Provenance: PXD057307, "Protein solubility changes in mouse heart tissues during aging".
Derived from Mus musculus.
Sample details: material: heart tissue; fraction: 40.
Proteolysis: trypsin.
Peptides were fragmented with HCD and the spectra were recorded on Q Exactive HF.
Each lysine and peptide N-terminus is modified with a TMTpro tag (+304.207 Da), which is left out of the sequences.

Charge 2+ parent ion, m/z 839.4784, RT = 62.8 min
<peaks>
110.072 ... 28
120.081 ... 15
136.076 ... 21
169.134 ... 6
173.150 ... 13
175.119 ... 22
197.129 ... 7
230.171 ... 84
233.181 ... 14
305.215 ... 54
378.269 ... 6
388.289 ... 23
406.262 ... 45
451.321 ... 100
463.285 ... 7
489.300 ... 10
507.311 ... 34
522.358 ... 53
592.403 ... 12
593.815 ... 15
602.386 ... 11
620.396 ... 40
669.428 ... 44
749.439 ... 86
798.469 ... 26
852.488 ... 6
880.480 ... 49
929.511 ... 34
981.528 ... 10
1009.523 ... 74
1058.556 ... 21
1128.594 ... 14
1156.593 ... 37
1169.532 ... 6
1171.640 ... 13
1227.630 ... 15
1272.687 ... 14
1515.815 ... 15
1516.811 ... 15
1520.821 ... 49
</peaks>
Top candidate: TTLEMEFAK
Confidence: firm, 99%
Also possible: -
Chemical formula: C63[13C]14H126N12[15N]4O22S; Precursor mass error: +7.0 ppm; Intensity explained: 72%; Bond coverage: 8 of 8; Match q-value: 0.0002; Protein's organism: Mus musculus
Peaks accounted for:
- y1+, 451.32
- b4+, 749.44
- b6+, 1009.52
- cleaved tag, 305.22
- y2+, 522.36
- b5+, 880.48
- b1+, 406.26
- y3+, 669.43
- b3+, 620.40
- b7+, 1156.59
- b2+, 507.31
- y5+, 929.51
- y4+, 798.47
- y6+, 1058.56
- b8+, 1227.63
- imm F, 120.08
- y8+, 1272.69
- a7+, 1128.59
- y7+, 1171.64
- a3+, 592.40
- b3-H2O+, 602.39
- b2-H2O+, 489.30
- a6+, 981.53
- a1+, 378.27
- a5+, 852.49